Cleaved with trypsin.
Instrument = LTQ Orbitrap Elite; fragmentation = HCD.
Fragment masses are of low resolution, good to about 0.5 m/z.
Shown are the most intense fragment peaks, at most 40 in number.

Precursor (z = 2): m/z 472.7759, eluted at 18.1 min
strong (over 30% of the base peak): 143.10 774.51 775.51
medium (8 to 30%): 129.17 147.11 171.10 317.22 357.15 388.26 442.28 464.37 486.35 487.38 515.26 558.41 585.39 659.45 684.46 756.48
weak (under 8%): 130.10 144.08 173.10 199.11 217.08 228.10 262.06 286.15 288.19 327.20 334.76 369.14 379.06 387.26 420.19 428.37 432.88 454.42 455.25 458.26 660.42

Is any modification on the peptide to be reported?
No, none to report.

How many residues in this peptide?
The peptide is 10 residues long.

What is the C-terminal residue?
Lysine [K].

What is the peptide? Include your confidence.
AVDTAVAGIK
Posterior probability: 0.99

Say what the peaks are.
129.17  y1-H2O
143.10  a2
147.11  y1
171.10  b2
286.15  b3
317.22  y3
369.14  b4-H2O
387.26  b4
388.26  y4
458.26  b5
487.38  y5
558.41  y6
659.45  y7
660.42  y7 iso1
756.48  y8-H2O
774.51  y8
775.51  y8 iso1

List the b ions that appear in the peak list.
b2, b3, b4 and b5.

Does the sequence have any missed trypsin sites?
No missed sites.

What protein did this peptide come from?
Chaperonin GroEL (groEL, B8I5W0, Ruminiclostridium cellulolyticum), residues 122 to 131 (not unique: other genes encoding it, 1).

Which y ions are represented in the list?
y1, y3, y4, y5, y6, y7 and y8.